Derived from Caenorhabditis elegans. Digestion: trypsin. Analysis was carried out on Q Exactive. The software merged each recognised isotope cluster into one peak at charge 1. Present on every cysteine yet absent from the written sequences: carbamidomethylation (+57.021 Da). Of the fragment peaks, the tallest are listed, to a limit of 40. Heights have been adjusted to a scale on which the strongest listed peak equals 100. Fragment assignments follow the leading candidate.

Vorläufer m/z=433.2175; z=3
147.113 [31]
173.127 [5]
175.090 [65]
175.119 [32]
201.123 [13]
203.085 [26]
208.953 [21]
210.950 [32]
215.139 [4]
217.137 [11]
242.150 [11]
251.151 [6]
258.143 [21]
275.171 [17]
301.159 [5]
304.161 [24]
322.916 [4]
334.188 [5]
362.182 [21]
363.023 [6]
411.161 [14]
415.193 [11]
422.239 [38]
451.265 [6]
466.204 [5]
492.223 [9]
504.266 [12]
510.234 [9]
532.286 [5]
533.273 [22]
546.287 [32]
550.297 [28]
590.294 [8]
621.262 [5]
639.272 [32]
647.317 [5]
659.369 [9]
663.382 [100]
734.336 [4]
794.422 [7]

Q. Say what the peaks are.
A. 175.119 y1 +R; 304.161 y2 +E; 546.287 y4 +LE; 659.369 y5 +L; 411.161 b4; 510.234 b5 +V; 639.272 b6 +E; 415.193 y3-H2O; 492.223 b5-H2O; 621.262 b6-H2O

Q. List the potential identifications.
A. DGHTVELLEER
Reliability: very high